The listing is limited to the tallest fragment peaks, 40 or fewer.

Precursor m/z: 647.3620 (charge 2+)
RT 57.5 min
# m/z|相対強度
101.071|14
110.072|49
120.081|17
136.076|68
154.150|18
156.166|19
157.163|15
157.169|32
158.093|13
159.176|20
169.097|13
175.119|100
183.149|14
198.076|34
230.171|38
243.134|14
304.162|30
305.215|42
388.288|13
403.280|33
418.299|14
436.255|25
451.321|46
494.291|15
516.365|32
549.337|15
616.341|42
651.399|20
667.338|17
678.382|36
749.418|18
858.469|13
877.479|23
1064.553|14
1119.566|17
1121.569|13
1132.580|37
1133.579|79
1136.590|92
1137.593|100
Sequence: [TMTpro]-MLEAQLER - confident, 99%
Molecular formula: C49[13C]7H97N13[15N]2O17S | Monoisotopic mass: 1292.7083 Da | Bond coverage: 7 of 7 | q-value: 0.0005 | Protein match: Mitotic spindle assembly checkpoint protein MAD1 (MAD1L1, Q9Y6D9) | Position in protein: 521-528 | Measured neutral mass: 1292.709 Da | Stretches of unproven order: none
Fragment annotation:
* 101.071 = imm Q
* 158.093 = y1-NH3
* 175.119 = y1
* 304.162 = y2
* 305.215 = intact tag
* 436.255 = b1
* 549.337 = b2
* 616.341 = y5
* 678.382 = b3
* 749.418 = b4
* 858.469 = y7
* 877.479 = b5

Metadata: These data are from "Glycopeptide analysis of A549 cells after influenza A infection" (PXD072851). Conditions of this sample: organism: Homo sapiens; influenza A virus; strain: A549; material: cells; fraction: F14. For digestion, trypsin was used. Fragmentation | HCD.